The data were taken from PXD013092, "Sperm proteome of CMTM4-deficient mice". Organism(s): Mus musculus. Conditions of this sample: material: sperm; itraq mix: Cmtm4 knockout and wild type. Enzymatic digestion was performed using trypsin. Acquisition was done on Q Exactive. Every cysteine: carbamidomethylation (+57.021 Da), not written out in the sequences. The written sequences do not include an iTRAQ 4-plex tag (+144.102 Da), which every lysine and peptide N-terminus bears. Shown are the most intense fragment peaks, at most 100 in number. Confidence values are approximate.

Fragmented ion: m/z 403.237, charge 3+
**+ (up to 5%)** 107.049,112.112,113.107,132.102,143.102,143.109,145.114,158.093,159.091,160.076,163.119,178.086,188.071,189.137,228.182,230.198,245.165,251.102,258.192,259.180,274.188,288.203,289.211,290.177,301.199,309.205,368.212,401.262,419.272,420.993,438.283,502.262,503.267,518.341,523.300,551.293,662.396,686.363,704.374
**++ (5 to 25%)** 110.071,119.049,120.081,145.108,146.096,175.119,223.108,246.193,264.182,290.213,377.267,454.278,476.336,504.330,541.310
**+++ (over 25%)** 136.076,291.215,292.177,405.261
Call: FIVYSYK - 0.99
Formula: C55[13C]6H90N10[15N]2O13
Monoisotopic mass: 1206.6892 Da
Share of listed intensity explained: 77%
Cleavages seen: 6 of 6
Source protein: Glia maturation factor beta (Gmfb, Q9CQI3)
Protein positions: 68-74
Observed mass: 1206.689 Da
Peak identities:
- 120.081: imm(F)
- 136.076: imm(Y)
- 145.108: cleaved tag
- 223.108: int YS-28
- 251.102: int YS
- 264.182: a1
- 274.188: y1-17
- 291.215: y1
- 292.177: b1
- 377.267: a2
- 405.261: b2
- 454.278: y2
- 476.336: a3
- 504.330: b3
- 523.300: y3-18
- 541.310: y3
- 686.363: y4-18
- 704.374: y4